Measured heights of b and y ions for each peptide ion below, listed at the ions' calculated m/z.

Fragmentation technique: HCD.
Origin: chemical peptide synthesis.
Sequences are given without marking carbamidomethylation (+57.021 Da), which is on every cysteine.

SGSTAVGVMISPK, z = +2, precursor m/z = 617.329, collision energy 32
145.0608	17	b2
147.1128	12	y1
232.0928	13	b3
244.1656	40	y2
331.1976	52	y3
333.1405	2	b4
404.1776	20	b5
415.7439	2	y8²⁺
444.2816	11	y4
451.2624	2	y9²⁺
503.2460	5	b6
560.2675	2	b7
575.3221	22	y5
659.3359	2	b8
674.3906	10	y6
731.4120	100	y7
790.3763	2	b9
830.4804	65	y8
901.5176	31	y9
1002.5652	11	y10
1089.5973	2	y11

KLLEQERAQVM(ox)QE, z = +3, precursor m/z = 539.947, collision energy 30
148.0604	44	y1
242.1863	4	b2
276.1190	14	y2
355.2704	3	b3
423.1544	7	y3
449.2613	4	b7²⁺
484.3130	2	b4
484.7798	4	b8²⁺
548.8091	72	b9²⁺
598.3433	100	b10²⁺
671.8610	91	b11²⁺
735.8903	23	b12²⁺
745.3694	4	y12²⁺
1096.6110	3	b9

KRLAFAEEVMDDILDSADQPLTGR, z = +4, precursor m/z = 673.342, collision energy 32
175.1190	6	y1
232.1404	10	y2
272.1661	29	y5²⁺
333.1881	19	y3
393.7089	1	y7²⁺
408.7400	2	b7²⁺
446.2722	13	y4
469.3245	2	b4
473.2613	8	b8²⁺
522.7955	11	b9²⁺
543.3250	100	y5
588.3157	4	b10²⁺
616.3929	3	b5
645.8292	9	b11²⁺
671.3835	18	y6
687.4301	3	b6
703.3427	65	b12²⁺
759.8847	45	b13²⁺
786.4105	24	y7
816.4267	11	b14²⁺
857.4476	6	y8
873.9402	16	b15²⁺
917.4562	4	b16²⁺
944.4796	10	y9
945.5153	10	b8
952.9747	2	b17²⁺
1010.4882	6	b18²⁺
1044.5836	4	b9
1059.5065	9	y10
1074.5176	1	b19²⁺
1172.5906	2	y11
1175.6241	2	b10
1405.6780	1	b12

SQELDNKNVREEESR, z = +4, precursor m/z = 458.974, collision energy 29
175.1190	4	y1
216.0979	41	b2
262.1510	38	y2
345.1405	9	b3
382.8669	7	y9³⁺
391.1936	5	y3
403.1936	11	y6²⁺
420.8812	93	y10³⁺
452.7278	29	y7²⁺
458.2245	4	b4
459.2235	30	y11³⁺
496.9182	54	y12³⁺
509.7492	100	y8²⁺
520.2361	4	y4
539.9324	75	y13³⁺
573.7968	41	y9²⁺
582.6186	4	y14³⁺
630.8182	43	y10²⁺
649.2787	5	y5
688.3317	79	y11²⁺
744.8737	12	y12²⁺

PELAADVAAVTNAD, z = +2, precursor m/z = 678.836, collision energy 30
134.0448	21	y1
205.0819	43	y2
227.1026	47	b2
319.1248	30	y3
340.1867	40	b3
411.2238	41	b4
420.1725	41	y4
482.2609	26	b5
519.2409	12	y5
590.2780	9	y6
597.2878	63	b6
661.3151	11	y7
696.3563	43	b7
767.3934	65	b8
838.4305	100	b9
937.4989	22	b10

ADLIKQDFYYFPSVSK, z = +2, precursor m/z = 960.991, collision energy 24
147.1128	9	y1
234.1448	31	y2
300.1554	47	b3
413.2395	35	b4
517.2980	100	y5
664.3665	37	y6
669.3930	18	b6
754.8746	50	y12²⁺
784.4199	26	b7
811.4167	36	y13²⁺
827.4298	18	y7
867.9587	65	y14²⁺
990.4931	22	y8
1094.5516	12	b9
1137.5615	24	y9
1252.5885	35	y10
1257.6150	24	b10
1380.6471	52	y11
1404.6835	69	b11
1508.7421	34	y12
1588.7682	13	b13
1687.8367	12	b14